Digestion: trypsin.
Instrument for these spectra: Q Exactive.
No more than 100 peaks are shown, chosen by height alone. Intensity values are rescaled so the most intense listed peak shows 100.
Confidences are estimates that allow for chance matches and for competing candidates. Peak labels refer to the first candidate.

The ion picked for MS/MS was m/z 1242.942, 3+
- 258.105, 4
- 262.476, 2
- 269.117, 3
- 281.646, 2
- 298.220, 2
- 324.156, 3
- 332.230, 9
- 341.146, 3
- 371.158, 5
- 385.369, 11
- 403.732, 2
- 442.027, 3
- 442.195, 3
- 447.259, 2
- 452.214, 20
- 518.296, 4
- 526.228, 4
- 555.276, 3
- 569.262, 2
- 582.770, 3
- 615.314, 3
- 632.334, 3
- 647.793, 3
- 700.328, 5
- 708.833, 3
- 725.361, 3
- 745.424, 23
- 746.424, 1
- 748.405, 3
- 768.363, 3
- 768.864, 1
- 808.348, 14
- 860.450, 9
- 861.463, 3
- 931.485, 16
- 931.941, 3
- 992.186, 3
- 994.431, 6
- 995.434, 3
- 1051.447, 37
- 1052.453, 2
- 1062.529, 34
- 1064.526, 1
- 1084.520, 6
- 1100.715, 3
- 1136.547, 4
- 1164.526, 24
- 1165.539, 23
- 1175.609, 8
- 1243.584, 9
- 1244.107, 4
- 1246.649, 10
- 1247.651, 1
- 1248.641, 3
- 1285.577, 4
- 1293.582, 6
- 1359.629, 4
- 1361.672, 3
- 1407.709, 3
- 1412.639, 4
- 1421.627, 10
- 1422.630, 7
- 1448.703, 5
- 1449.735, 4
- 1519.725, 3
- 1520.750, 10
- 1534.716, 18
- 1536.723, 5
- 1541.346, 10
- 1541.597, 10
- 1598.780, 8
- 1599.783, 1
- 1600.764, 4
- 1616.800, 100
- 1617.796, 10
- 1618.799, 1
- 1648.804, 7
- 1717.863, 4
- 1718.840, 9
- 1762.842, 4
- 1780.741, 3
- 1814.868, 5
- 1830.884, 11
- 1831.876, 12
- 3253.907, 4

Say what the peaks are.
[(324.16, "int PPE"), (332.23, "y3"), (371.16, "int PASD"), (442.20, "int EQPS"), (447.26, "y4"), (452.21, "int PPEQ"), (518.30, "y5"), (555.28, "int PASDAI"), (615.31, "y6-NH3"), (632.33, "y6"), (700.33, "b6"), (745.42, "y7"), (746.42, "y7 13C"), (860.45, "y8"), (931.49, "y9"), (1062.53, "y10"), (1175.61, "y11"), (1246.65, "y12"), (1247.65, "y12 13C"), (1361.67, "y13"), (1412.64, "b13"), (1448.70, "y14"), (1519.73, "y15"), (1598.78, "y16-H2O"), (1599.78, "y16-H2O 13C"), (1616.80, "y16"), (1617.80, "y16 13C"), (1618.80, "y16 13C2"), (1717.86, "y17"), (1814.87, "y18-NH3")]

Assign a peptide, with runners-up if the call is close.
  FTPPEQPSGDWGIEQLINTPASDAIMADLNADGKK (99%)

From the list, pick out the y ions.
y3, y4, y5, y6, y7, y8, y9, y10, y11, y12, y13, y14, y15, y16 and y17.